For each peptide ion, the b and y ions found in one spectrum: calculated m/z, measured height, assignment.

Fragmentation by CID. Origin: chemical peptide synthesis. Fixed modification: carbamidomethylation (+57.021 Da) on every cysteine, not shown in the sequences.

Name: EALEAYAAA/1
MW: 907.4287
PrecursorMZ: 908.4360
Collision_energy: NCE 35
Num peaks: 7
314.171 2 b3+
514.251 4 b5+
595.272 1 y6+
677.314 17 b6+
708.356 1 y7+
748.351 50 b7+
819.388 100 b8+

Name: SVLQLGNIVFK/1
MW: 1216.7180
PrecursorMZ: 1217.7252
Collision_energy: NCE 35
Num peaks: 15
393.250 11 y3+
428.250 5 b4+
506.334 25 y4+
541.334 15 b5+
598.356 7 b6+
620.377 25 y5+
677.398 86 y6+
712.399 23 b7+
790.482 100 y7+
825.483 90 b8+
918.541 15 y8+
924.551 45 b9+
1031.625 51 y9+
1071.620 24 b10+
1130.693 1 y10+

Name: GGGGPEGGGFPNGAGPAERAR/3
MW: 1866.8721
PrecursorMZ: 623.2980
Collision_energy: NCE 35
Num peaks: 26
201.632 1 y3++
229.093 3 b4+
326.146 1 b5+
378.709 2 y7++
402.257 1 y3+
442.738 3 y9++
455.188 7 b6+
499.760 2 y10++
512.210 4 b7+
531.300 2 y4+
548.286 19 y11++
569.231 3 b8+
602.337 2 y5+
650.331 28 y13++
678.842 49 y14++
699.390 2 y6+
707.353 100 y15++
756.411 3 y7+
771.874 12 y16++
773.321 6 b10+
811.869 2 b19++
820.400 39 y17++
827.448 1 y8+
848.911 3 y18++
870.374 1 b11+
877.422 4 y19++

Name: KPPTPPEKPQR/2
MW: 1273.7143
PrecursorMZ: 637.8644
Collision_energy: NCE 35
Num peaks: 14
226.155 1 b2+
400.230 2 y3+
424.255 3 b4+
426.240 6 y7++
476.764 2 y8++
525.291 6 y9++
528.325 7 y4+
573.817 100 y10++
747.404 4 b7+
754.421 3 y6+
851.473 15 y7+
952.521 7 y8+
1049.574 19 y9+
1100.610 1 b10+

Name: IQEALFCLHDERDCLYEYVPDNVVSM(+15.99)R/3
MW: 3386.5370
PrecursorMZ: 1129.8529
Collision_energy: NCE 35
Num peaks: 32
442.230 2 b4+
721.366 13 y6+
756.867 2 b12++
814.380 9 b13++
894.396 6 b14++
933.446 100 y8+
950.938 25 b15++
975.497 6 b8+
1016.467 8 y16++
1032.514 49 y9+
1080.988 28 y17++
1096.991 60 b17++
1112.556 15 b9+
1178.522 77 b18++
1195.578 17 y10+
1207.031 8 y19++
1227.583 58 b10+
1263.573 9 y20++
1324.620 9 y11+
1334.096 13 b21++
1343.588 21 y21++
1356.625 4 b11+
1417.123 26 y22++
1440.652 6 b23++
1473.665 9 y23++
1487.683 8 y12+
1490.186 6 b24++
1509.183 9 y24++
1533.702 2 b25++
1573.704 15 y25++
1627.753 2 b13+
1760.798 4 y14+

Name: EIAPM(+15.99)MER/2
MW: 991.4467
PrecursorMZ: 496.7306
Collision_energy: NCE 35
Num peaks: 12
175.119 2 y1+
243.134 4 b2+
304.162 4 y2+
314.171 4 b3+
340.149 100 y5++
375.667 30 y6++
432.209 1 y7++
435.202 3 y3+
582.237 5 y4+
679.290 35 y5+
750.327 16 y6+
818.342 1 b7+

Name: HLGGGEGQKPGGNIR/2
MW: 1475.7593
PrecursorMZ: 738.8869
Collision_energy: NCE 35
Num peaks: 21
251.150 10 b2+
288.203 2 y2+
365.193 2 b4+
422.215 2 b5+
463.762 2 y9++
516.289 2 y5+
551.257 10 b6+
585.305 3 y12++
608.279 2 b7+
613.342 100 y6+
670.357 33 y14++
864.432 35 b9+
926.517 27 y9+
1018.506 2 b11+
1055.559 3 y10+
1112.581 3 y11+
1169.602 10 y12+
1189.571 2 b13+
1226.624 51 y13+
1302.655 3 b14+
1339.708 4 y14+

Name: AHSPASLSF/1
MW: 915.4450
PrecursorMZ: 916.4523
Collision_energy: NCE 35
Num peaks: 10
296.135 3 b3+
393.188 2 b4+
453.234 2 y4+
464.225 4 b5+
551.257 5 b6+
621.324 100 y6+
664.341 39 b7+
708.356 52 y7+
751.373 37 b8+
845.415 2 y8+

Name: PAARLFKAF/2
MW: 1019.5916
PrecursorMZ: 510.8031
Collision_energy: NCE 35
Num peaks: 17
166.086 9 y1+
169.097 2 b2+
237.123 8 y2+
313.189 4 y5++
328.698 2 b6++
365.218 5 y3+
392.745 41 b7++
396.235 4 b4+
426.758 2 y7++
428.264 100 b8++
462.277 4 y8++
625.371 3 y5+
656.388 13 b6+
784.483 21 b7+
852.509 4 y7+
855.520 6 b8+
923.546 2 y8+

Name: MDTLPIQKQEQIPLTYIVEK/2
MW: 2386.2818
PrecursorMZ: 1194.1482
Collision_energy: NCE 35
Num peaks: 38
348.122 1 b3+
375.224 4 y3+
461.206 1 b4+
488.308 7 y4+
558.259 2 b5+
651.371 8 y5+
671.343 2 b6+
752.419 9 y6+
794.951 3 y13++
799.402 5 b7+
818.442 3 b14++
858.980 3 y14++
865.503 2 y7+
927.497 4 b8+
950.498 3 b16++
962.556 93 y8+
964.049 100 y16++
1007.040 3 b17++
1020.591 10 y17++
1055.555 8 b9+
1056.574 6 b18++
1071.115 52 y18++
1075.640 13 y9+
1121.095 3 b19++
1128.628 3 y19++
1184.598 8 b10+
1203.698 5 y10+
1312.657 8 b11+
1332.741 15 y11+
1425.741 44 b12+
1460.800 19 y12+
1588.895 16 y13+
1635.877 6 b14+
1716.953 6 y14+
1736.925 3 b15+
1830.037 1 y15+
1899.988 4 b16+
1927.090 9 y16+

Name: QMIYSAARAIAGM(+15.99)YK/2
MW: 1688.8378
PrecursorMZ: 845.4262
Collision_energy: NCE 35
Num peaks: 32
310.176 25 y2+
373.190 12 b3+
385.199 6 y7++
457.212 19 y3+
514.233 38 y4+
553.295 6 b10++
577.803 6 y11++
585.270 69 y5+
588.813 12 b11++
617.324 25 b12++
659.335 38 y12++
694.323 12 b6+
698.354 25 y6+
715.877 38 y13++
765.360 19 b7+
769.391 19 y7+
772.373 38 b14++
781.397 62 y14++
921.461 12 b8+
925.492 19 y8+
992.498 12 b9+
996.530 19 y9+
1067.567 19 y10+
1105.582 100 b10+
1154.599 38 y11+
1176.619 81 b11+
1233.641 38 b12+
1317.662 38 y12+
1380.676 12 b13+
1430.746 12 y13+
1543.740 12 b14+
1561.786 6 y14+

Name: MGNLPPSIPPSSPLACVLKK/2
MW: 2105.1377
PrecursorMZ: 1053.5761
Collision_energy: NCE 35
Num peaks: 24
388.292 2 y3+
487.360 1 y4+
648.871 3 y12++
697.334 3 b7+
748.929 2 y14++
797.455 2 y15++
810.418 31 b8+
831.512 1 y7+
845.982 61 y16++
902.524 3 y17++
907.471 1 b9+
928.565 2 y8+
959.545 2 y18++
980.523 3 b19++
988.056 3 y19++
1015.597 4 y9+
1102.629 2 y10+
1199.682 3 y11+
1296.734 100 y12+
1409.818 3 y13+
1496.850 1 y14+
1593.903 6 y15+
1690.956 9 y16+
1718.860 1 b17+

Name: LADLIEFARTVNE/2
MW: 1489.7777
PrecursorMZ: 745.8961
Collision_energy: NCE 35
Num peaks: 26
262.103 26 y2+
300.155 7 b3+
361.172 3 y3+
413.239 12 b4+
462.219 9 y4+
515.290 3 b9++
526.324 19 b5+
565.814 8 b10++
596.322 1 y10++
615.348 25 b11++
618.321 40 y5+
653.836 2 y11++
655.366 17 b6+
672.370 32 b12++
689.358 35 y6+
802.435 14 b7+
836.426 30 y7+
873.472 24 b8+
965.469 55 y8+
1029.573 36 b9+
1078.553 14 y9+
1130.620 15 b10+
1191.637 2 y10+
1229.689 100 b11+
1306.664 2 y11+
1343.732 3 b12+

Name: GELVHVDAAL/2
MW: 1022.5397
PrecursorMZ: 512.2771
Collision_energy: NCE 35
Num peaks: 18
187.071 4 b2+
203.139 9 y2+
274.176 3 y3+
300.155 4 b3+
389.203 2 y4+
399.224 4 b4+
411.211 3 b8++
419.245 4 y8++
446.730 49 b9++
488.271 3 y5+
536.283 4 b5+
625.330 9 y6+
635.351 6 b6+
724.399 6 y7+
750.378 10 b7+
821.415 26 b8+
837.483 8 y8+
892.452 100 b9+